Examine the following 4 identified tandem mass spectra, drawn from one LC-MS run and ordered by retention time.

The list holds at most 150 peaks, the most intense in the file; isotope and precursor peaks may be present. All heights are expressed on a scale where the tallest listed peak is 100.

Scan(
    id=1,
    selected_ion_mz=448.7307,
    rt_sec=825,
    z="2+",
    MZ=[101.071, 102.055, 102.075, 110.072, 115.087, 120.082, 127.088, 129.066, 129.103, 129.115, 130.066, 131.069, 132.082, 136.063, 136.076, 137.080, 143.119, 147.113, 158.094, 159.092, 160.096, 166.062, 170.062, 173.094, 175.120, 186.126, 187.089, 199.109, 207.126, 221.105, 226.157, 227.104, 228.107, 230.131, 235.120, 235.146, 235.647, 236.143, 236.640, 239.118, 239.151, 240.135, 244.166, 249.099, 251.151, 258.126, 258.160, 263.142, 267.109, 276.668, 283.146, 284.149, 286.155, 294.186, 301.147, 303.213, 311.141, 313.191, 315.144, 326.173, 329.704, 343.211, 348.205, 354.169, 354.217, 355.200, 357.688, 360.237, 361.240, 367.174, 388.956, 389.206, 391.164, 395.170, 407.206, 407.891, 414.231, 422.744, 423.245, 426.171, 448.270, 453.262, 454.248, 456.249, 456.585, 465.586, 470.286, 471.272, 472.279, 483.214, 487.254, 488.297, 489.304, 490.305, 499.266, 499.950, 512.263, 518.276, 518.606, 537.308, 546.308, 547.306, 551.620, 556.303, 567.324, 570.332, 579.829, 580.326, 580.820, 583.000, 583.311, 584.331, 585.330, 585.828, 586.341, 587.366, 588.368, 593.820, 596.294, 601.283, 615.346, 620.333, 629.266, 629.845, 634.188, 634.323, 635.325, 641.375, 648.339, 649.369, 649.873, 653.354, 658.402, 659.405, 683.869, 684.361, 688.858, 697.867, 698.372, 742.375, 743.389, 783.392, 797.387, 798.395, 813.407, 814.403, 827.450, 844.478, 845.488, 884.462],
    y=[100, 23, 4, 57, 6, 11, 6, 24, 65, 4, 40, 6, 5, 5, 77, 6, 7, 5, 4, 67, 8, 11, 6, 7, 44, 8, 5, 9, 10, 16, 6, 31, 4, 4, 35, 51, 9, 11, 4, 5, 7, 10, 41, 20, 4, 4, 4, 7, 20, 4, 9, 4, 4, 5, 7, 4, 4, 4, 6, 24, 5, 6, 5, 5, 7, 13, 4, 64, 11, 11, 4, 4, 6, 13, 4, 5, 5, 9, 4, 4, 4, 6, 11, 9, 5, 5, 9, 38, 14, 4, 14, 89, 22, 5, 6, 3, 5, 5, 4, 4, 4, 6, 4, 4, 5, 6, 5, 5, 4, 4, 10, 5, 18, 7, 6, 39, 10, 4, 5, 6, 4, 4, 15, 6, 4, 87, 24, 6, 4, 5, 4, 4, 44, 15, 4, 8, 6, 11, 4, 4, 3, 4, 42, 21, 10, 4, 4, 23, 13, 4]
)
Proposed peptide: VYFDQPK (confidence 0.98)
Explained intensity: 30%; Source protein: Bacterial extracellular solute-binding protein (DEACI_0178, A0A8S0WDU3); Organism: Acididesulfobacillus acetoxydans
Peak annotations: 101.071: immonium Q | 102.075: immonium Q M+1 | 120.082: immonium F | 129.103: y1-18 | 136.076: immonium Y | 137.080: immonium Y M+1 | 147.113: y1 | 226.157: y2-18 | 235.146: a2 | 244.166: y2 | 263.142: b2 | 354.217: y3-18 | 355.200: y3-17 | 391.164: internal FDQ | 426.171: internal YFD | 487.254: y4 | 634.323: y5 | 635.325: y5 M+1 | 797.387: y6 | 798.395: y6 M+1
Probably mixed in: GAEHPHLAQKPEVWAVQGKR (5+, m/z 448.45): 129.066: b2 | 175.120: y1 | 303.213: y2 | 360.237: y3 | 395.170: b4 | 488.297: y4 | 587.366: y5 | 658.402: y6 | 813.407: b8 | 844.478: y7

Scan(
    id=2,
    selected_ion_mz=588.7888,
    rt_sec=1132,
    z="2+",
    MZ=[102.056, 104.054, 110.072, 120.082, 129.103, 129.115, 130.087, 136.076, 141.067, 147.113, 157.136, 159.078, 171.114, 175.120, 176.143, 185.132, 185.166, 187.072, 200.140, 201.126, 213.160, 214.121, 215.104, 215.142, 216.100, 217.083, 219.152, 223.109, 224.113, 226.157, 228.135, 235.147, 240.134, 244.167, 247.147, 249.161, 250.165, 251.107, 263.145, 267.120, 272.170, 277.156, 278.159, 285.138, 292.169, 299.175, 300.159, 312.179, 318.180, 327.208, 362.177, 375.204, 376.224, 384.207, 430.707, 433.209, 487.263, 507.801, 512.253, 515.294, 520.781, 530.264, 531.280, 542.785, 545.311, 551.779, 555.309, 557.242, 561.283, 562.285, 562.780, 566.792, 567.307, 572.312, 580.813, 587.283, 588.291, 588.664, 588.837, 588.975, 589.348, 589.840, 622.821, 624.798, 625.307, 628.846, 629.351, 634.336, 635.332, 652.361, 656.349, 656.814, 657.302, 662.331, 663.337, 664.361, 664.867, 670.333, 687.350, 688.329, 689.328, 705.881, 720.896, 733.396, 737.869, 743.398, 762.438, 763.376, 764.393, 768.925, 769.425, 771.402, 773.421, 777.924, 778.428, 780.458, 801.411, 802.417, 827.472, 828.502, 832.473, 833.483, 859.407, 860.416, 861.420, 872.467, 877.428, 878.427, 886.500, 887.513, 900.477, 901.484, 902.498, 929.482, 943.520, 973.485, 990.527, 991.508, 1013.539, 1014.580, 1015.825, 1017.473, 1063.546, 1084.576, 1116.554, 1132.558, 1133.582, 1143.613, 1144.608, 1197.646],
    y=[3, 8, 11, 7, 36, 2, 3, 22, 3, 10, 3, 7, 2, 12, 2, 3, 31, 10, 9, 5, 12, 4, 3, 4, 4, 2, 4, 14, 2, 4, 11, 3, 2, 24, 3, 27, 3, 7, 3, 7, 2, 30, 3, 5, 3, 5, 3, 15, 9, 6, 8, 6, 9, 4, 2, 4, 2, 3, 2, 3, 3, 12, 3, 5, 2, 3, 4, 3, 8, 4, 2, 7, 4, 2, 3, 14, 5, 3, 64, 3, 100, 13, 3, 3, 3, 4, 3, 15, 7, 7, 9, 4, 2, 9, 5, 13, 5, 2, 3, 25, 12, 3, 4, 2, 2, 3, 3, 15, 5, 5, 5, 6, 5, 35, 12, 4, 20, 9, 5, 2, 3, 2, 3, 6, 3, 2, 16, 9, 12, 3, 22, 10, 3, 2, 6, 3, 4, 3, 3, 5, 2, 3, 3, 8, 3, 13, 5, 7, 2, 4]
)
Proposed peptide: GELNTTWAER (confidence 0.90)
Explained intensity: 10%; Source protein: CO dehydrogenase flavoprotein-like, FAD-binding, subdomain 2 (DEACI_0106, A0A8S0VVH4); Organism: Acididesulfobacillus acetoxydans
Peak annotations: 102.056: immonium E | 129.115: immonium R | 159.078: a2 | 175.120: y1 | 187.072: b2 | 300.159: b3 | 375.204: y3 | 430.707: y7-17^2 | 561.283: y4 | 562.285: y4 M+1 | 662.331: y5 | 663.337: y5 M+1 | 763.376: y6 | 859.407: y7-18 | 877.428: y7 | 878.427: y7 M+1 | 973.485: y8-17 | 990.527: y8
Probably mixed in: LVNIAIEAYKHRDPK (3+, m/z 589.67): 147.113: y1 | 213.160: b2 | 244.167: y2 | 327.208: b3 | 515.294: y4 | 652.361: y5 | 780.458: y6 | 943.520: y7

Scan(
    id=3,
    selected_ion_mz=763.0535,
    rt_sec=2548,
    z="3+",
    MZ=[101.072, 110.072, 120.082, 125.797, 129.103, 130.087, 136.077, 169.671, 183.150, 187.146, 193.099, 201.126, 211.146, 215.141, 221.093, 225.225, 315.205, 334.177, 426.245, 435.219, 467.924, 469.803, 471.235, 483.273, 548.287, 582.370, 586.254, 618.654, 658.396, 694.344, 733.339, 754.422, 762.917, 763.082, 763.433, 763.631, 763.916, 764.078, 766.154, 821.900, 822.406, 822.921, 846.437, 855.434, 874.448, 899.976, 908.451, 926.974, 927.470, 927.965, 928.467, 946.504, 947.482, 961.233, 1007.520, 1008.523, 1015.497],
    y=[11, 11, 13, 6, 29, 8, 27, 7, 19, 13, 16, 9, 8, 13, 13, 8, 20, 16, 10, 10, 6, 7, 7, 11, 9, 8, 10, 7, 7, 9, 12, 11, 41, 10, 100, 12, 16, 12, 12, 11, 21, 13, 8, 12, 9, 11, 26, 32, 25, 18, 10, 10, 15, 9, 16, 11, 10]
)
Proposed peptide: GYLTPIMEDFIVGEGKDFAGK (confidence 0.90)
Explained intensity: 36%; Source protein: Fructose-bisphosphate aldolase class-II (DEACI_3889, A0A8S0XD28); Organism: Acididesulfobacillus acetoxydans
Peak annotations: 120.082: immonium F | 129.103: y1-18 | 130.087: y1-17 | 136.077: immonium Y | 193.099: a2 | 221.093: b2 | 334.177: b3 | 586.254: internal PIMED | 821.900: y15^2 | 822.406: y15^2 M+1 | 908.451: y9 | 926.974: y17^2 | 927.470: y17^2 M+1 | 927.965: y17^2 M+2 | 928.467: y17^2 M+3 | 1007.520: y10 | 1008.523: y10 M+1

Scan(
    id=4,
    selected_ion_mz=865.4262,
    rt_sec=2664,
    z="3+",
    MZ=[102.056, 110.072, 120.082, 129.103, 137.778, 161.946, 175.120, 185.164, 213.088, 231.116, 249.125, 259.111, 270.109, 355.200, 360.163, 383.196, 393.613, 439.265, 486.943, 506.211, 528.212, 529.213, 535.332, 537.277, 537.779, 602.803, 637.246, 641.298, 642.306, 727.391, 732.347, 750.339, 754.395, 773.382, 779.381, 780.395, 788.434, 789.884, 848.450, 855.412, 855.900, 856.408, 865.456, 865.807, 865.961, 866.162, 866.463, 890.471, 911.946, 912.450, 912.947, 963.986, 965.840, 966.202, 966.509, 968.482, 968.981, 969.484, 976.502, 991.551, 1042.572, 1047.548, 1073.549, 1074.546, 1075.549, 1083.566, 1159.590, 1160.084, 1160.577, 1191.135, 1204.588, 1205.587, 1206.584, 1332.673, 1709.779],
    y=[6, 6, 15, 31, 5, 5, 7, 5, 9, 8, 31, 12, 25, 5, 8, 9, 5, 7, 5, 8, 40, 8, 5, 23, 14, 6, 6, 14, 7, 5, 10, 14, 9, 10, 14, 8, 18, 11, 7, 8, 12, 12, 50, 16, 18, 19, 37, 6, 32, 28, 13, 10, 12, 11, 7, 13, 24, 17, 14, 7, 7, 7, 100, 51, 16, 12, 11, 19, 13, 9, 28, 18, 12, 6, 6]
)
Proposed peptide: EFGPDLILMDMKMPGMNGVETLR (confidence 0.99)
Explained intensity: 63%; Source protein: Stage 0 sporulation protein A homolog (DEACI_0380, A0A8S0VVL3); Organism: Acididesulfobacillus acetoxydans
Peak annotations: 102.056: a1 | 120.082: immonium F | 175.120: y1 | 213.088: internal PD | 249.125: a2 | 259.111: b2-18 | 270.109: internal GPD | 360.163: internal LMD | 383.196: internal GPDL | 506.211: internal MDMK | 528.212: b5-18 | 529.213: b5-18 M+1 | 537.277: y10^2 | 537.779: y10^2 M+1 | 602.803: y11^2 | 641.298: b6-18 | 642.306: b6-18 M+1 | 754.395: b7-18 | 788.434: y7 | 789.884: y14^2 | 855.412: y15^2 | 911.946: y16^2 | 912.450: y16^2 M+1 | 912.947: y16^2 M+2 | 968.482: y17^2 | 968.981: y17^2 M+1 | 969.484: y17^2 M+2 | 976.502: y9 | 1073.549: y10 | 1074.546: y10 M+1 | 1075.549: y10 M+2 | 1159.590: y21^2 | 1160.084: y21^2 M+1 | 1160.577: y21^2 M+2 | 1204.588: y11 | 1205.587: y11 M+1 | 1206.584: y11 M+2 | 1332.673: y12 | 1709.779: y15

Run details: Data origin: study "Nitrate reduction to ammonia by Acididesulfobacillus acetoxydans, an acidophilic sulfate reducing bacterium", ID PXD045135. In terms of species, the sample is from Acididesulfobacillus acetoxydans. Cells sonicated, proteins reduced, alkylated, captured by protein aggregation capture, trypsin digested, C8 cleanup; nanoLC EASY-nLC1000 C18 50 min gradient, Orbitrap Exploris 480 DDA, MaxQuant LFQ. Sample details: strain: DSM 29876; material: cells; medium: anoxic basal medium with glycerol and yeast extract; time: mid-exponential phase; treatment: nitrate as electron acceptor (20 mM nitrate). Protease: trypsin. Instrument: Orbitrap Exploris 480; fragmentation: HCD.